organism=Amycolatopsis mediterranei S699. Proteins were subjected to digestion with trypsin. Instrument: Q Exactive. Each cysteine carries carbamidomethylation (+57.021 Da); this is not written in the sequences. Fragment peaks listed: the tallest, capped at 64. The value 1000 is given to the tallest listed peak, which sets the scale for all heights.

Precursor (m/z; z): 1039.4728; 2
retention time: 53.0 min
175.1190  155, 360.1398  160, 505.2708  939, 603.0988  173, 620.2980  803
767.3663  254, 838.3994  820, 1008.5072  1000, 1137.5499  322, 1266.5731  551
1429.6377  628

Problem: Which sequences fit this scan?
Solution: AFTEEAYEEGLAFDGSSVR
Confidence: 0.99

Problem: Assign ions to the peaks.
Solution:
175.12: y1+
360.14: internal TEE
505.27: y5+
620.30: y6+
767.37: y7+
838.40: y8+
1008.51: y10+
1137.55: y11+